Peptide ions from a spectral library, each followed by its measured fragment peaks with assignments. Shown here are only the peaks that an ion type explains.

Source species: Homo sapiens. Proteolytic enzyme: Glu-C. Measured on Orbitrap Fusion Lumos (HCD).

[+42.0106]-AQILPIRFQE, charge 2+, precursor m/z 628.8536
101.071,71 imm Q
102.055,12 imm E
114.055,90 b1
120.081,87 imm F
130.050,13 y1-18
148.061,53 y1
183.149,22 internal LP-28
211.144,11 internal LP
214.119,35 a2
214.155,13 internal QI-28
242.114,717 b2
242.151,17 internal QI
276.135,24 internal FQ
327.203,83 a3
355.198,389 b3
367.246,21 internal PIR
395.217,53 y6^2
468.283,30 b4
546.815,13 b9-17^2
562.264,11 y4-17
563.325,14 y9-18^2
579.289,39 y4
642.373,26 internal PIRFQ
692.373,17 y5
771.422,12 y6-18
772.401,50 y6-17
789.427,999 y6
834.516,14 b7
885.488,14 y7-17
902.511,295 y7
1015.595,101 y8
Conf.: confident

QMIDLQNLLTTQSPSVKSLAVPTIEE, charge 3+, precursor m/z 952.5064
148.060,79 y1
171.113,79 internal AV
181.097,212 internal PT-18
199.108,182 internal PT
200.140,46 internal NL-28
201.123,85 internal SL
215.139,99 internal LT
228.134,45 internal NL
229.118,62 internal ID
232.111,51 a2
242.150,77 internal LQ
243.134,258 internal IE
259.092,412 y2-18
260.106,90 b2
277.103,186 y2
294.181,264 internal PTI-18
312.192,160 internal PTI
356.193,55 internal LQN
357.176,57 internal DLQ
371.230,49 internal SLAV
373.191,74 b3
390.187,106 y3
441.235,275 internal PTIE
470.207,51 b4-18
471.191,110 b4-17
488.217,57 b4
570.277,73 y5-18
583.293,56 b5-18
588.288,999 y5
601.302,56 b5
687.357,58 y6
729.361,87 b6
826.375,128 b7-17
843.404,92 b7
938.482,50 b8-18
939.459,275 b8-17
956.488,114 b8
1051.557,65 b9-18
1052.548,75 b9-17
1069.568,81 b9
1369.761,45 y13
1370.757,56 y13 M+1
Conf.: confident

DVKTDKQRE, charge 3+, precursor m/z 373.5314
84.045,32 imm E-18
84.081,435 imm K-17
88.040,145 a1
187.108,999 a2
215.103,32 b2
228.171,35 internal VK
230.150,27 internal KT
272.149,78 y4-17^2
280.662,83 y4^2
285.168,34 internal QR
286.152,39 y2-18
304.162,125 y2
327.168,34 internal KTD-18
335.190,60 y8^3
338.176,64 y5^2
345.178,97 internal KTD
379.694,61 y6-18^2
380.190,35 y6-17^2
388.700,213 y6^2
414.211,52 y3-18
415.195,134 y3-17
432.221,419 y3
443.742,128 y7-18^2
452.747,493 y7^2
473.273,65 internal KTDK
502.281,37 y8^2
543.290,31 y4-17
560.317,332 y4
658.319,38 y5-17
675.343,256 y5
758.380,77 y6-18
759.371,66 y6-17
776.391,434 y6
Conf.: confident

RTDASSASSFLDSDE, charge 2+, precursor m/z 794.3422
120.081,564 imm F
130.050,98 y1-18
148.061,545 y1
175.072,85 internal SS
185.056,153 internal DS-18
203.067,377 internal DS
229.119,145 internal LD
233.165,69 internal FL-28
235.108,73 internal SF
245.077,209 y2-18
261.160,75 internal FL
263.088,689 y2
300.083,259 internal DSD-18
316.150,83 internal LDS
318.094,184 internal DSD
345.165,68 b7^2
350.120,209 y3
373.184,131 b3
376.187,128 internal FLD
423.192,165 b9-18^2
431.179,120 internal LDSD
444.220,89 b4
447.138,115 y4-18
465.148,137 y4
496.727,148 b10-18^2
531.254,79 b5
560.224,78 y5-18
578.236,146 y5
618.285,207 b6
661.325,85 a7
689.323,374 b7
758.345,95 b8-18
776.356,275 b8
835.392,99 a9
845.376,368 b9-18
863.387,645 b9
982.461,405 a10
1010.455,999 b10
1095.543,339 a11
1123.540,715 b11
1238.566,684 b12
1325.600,178 b13
1440.620,89 b14
Conf.: confident

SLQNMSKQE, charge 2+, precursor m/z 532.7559
84.045,237 imm E-18
84.082,228 imm K-17
86.097,335 imm L/I
101.072,320 imm Q
102.056,162 imm E
130.051,110 y1-18
148.062,416 y1
173.130,999 a2
201.125,282 b2
258.111,88 y2-18
259.095,198 y2-17
276.122,114 y2
404.218,132 y3
423.697,191 y7-18^2
491.250,221 y4
622.292,102 y5
736.336,252 y6
847.370,265 y7-17
864.397,107 y7
Conf.: confident

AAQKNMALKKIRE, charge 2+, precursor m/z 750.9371
101.071,236 imm Q
115.087,112 a2
143.082,236 b2
271.140,244 b3
304.162,148 y2
417.246,142 y3
495.268,112 b5-18
513.277,148 b5
545.342,295 y4
615.872,383 y10^2
644.324,103 b6
670.897,103 y11-18^2
671.391,225 y11-17^2
673.436,232 y5
677.411,202 b12^2
679.901,263 y11^2
715.356,80 b7
715.423,158 y12^2
715.920,192 y12^2 M+1
742.426,701 precursor-17^2
786.522,234 y6
828.440,73 b8
857.558,438 y7
988.599,428 y8
1085.618,137 y9-17
1102.642,999 y9
1213.716,63 y10-17
1230.737,337 y10
1358.791,76 y11
Conf.: confident